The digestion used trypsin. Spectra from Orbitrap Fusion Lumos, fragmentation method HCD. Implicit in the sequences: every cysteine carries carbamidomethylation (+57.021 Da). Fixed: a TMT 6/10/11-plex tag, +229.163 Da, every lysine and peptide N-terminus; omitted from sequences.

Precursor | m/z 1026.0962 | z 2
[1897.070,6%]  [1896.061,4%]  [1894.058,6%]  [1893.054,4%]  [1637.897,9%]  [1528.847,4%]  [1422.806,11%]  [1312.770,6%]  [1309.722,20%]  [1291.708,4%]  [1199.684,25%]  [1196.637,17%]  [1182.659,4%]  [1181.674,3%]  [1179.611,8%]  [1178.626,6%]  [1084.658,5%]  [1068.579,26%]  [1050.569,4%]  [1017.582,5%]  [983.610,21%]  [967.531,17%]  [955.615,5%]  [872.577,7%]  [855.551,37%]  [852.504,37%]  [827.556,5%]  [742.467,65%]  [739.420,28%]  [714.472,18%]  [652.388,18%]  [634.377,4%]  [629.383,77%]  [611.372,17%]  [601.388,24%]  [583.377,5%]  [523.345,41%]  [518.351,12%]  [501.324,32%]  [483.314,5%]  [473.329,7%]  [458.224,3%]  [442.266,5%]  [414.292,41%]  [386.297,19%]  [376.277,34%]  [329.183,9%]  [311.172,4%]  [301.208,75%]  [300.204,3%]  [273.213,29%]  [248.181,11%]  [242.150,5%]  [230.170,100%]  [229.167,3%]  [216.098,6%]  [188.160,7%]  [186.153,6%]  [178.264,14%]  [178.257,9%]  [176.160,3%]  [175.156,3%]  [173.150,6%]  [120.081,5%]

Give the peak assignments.
  376.277 y1+ +K
  523.345 y2+ +F
  652.388 y3+ +E
  739.420 y4+ +S
  852.504 y5+ +L
  967.531 y6+ +D
  1068.579 y7+ +T
  1196.637 y8+ +Q
  1309.722 y9+ +L
  1422.806 y10+ +L
  1637.897 y12+ +SQ
  301.208 b1+ +A
  414.292 b2+ +I
  501.324 b3+ +S
  629.383 b4+ +Q
  742.467 b5+ +L
  855.551 b6+ +L
  983.610 b7+ +Q
  1084.658 b8+ +T
  1199.684 b9+ +D
  1312.770 b10+ +L
  1528.847 b12+ +SE
  634.377 y3-H2O+
  1050.569 y7-H2O+
  1178.626 y8-H2O+
  1179.611 y8-NH3+
  1291.708 y9-H2O+
  483.314 b3-H2O+
  611.372 b4-H2O+
  1181.674 b9-H2O+
  1182.659 b9-NH3+
  273.213 a1+
  386.297 a2+
  473.329 a3+
  601.388 a4+
  714.472 a5+
  827.556 a6+
  955.615 a7+
  1017.582 precursor-NH3++
  216.098 int. SQ
  242.150 int. QL
  311.172 int. ISQ-H2O
  329.183 int. ISQ
  442.266 int. ISQL
  458.224 int. LQTD
  120.081 F immonium
  230.170 intact tag

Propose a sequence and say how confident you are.
AISQLLQTDLSEFK
Probability correct: 0.99
Could also be: nothing close

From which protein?
Protein phosphatase 1F (Ppm1f, G3HFY1), residues 82 to 95; it is shared, with other genes numbering 1.

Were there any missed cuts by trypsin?
The peptide contains none.

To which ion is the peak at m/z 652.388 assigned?
The peak at m/z 652.388 belongs to y3+, i.e. the last 3 residues (EFK), charge 1+.

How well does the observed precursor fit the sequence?
By calculation the m/z is 1026.0931, which means an error of +3.0 ppm.